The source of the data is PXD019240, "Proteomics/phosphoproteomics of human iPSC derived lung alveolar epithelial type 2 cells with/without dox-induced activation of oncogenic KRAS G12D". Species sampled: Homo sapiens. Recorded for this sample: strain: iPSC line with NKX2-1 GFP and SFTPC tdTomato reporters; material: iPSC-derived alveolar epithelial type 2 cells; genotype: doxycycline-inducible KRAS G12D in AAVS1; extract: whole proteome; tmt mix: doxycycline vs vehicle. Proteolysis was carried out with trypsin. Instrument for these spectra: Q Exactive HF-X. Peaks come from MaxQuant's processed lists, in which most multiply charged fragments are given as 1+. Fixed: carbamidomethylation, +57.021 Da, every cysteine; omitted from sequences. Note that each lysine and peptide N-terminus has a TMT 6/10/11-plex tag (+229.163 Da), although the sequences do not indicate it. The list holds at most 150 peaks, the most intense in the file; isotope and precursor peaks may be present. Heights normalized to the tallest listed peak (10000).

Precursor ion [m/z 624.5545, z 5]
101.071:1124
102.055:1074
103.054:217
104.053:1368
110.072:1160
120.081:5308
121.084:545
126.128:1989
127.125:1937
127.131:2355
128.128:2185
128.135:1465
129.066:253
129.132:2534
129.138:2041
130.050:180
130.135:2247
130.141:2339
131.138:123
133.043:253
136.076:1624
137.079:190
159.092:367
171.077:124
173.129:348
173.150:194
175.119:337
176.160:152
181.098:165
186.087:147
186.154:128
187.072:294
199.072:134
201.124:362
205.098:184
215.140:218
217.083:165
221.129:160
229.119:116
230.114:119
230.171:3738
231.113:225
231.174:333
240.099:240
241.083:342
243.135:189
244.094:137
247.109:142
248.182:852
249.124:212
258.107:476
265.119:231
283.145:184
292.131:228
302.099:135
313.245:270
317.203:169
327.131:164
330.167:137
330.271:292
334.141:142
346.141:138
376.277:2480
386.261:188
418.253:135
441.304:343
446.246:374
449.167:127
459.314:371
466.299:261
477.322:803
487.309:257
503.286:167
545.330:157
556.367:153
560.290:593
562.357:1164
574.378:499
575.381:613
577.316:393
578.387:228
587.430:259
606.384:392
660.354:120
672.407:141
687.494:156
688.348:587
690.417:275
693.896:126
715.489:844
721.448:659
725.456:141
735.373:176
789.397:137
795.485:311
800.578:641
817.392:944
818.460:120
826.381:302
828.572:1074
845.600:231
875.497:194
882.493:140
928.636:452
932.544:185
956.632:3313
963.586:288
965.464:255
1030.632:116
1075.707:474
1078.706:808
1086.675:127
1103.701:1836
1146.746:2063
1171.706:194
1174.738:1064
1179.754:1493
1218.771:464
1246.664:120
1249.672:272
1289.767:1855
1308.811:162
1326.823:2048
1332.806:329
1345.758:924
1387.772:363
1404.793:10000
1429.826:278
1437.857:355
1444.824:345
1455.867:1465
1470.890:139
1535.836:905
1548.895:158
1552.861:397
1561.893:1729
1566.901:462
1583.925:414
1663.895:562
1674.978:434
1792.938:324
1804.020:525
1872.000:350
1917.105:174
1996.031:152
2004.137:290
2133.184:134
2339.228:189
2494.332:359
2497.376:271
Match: KQIQFADDMQEFTKFPTK (confident)
Mods: only the fixed ones
Formula: C132[13C]16H232N28[15N]4O38S
Matched intensity: 72%
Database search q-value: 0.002
Protein: S-adenosylhomocysteine hydrolase-like protein 1 (AHCYL1, O43865)
Location: 40-57
Taxon: Homo sapiens
Measured neutral mass: 3117.736 Da
Assigned peaks:
mz,ion
376.277,y1 +K
477.322,y2 +T
574.378,y3 +P
721.448,y4 +F
1078.706,y5 +K
1179.754,y6 +T
1326.823,y7 +F
1455.867,y8 +E
1583.925,y9 +Q
587.430,b1 +K
715.489,b2 +Q
828.572,b3 +I
956.632,b4 +Q
1103.701,b5 +F
1174.738,b6 +A
1289.767,b7 +D
1404.793,b8 +D
1535.836,b9 +M
1663.895,b10 +Q
1792.938,b11 +E
459.314,y2-H2O
556.367,y3-H2O
1308.811,y7-H2O
1437.857,y8-H2O
1566.901,y9-NH3
1086.675,b5-NH3
1387.772,b8-NH3
693.896,b8-H2O++
687.494,a2
800.578,a3
928.636,a4
1075.707,a5
1146.746,a6
187.072,int(AD)
221.129,int(FT-CO)
230.114,int(QE-CO)
231.113,int(FT-H2O)
240.099,int(QE-H2O)
249.124,int(FT)
258.107,int(QE)
302.099,int(ADD)
334.141,int(FAD)
449.167,int(FADD)
606.384,int(FTK)
101.071,imm Q
102.055,imm E
104.053,imm M
120.081,imm F
230.171,tag ion
126.128,reporter
127.125,reporter
127.131,reporter
128.128,reporter
128.135,reporter
129.132,reporter
129.138,reporter
130.135,reporter
130.141,reporter
131.138,reporter
121.084,imm F 13C
231.174,tag ion 13C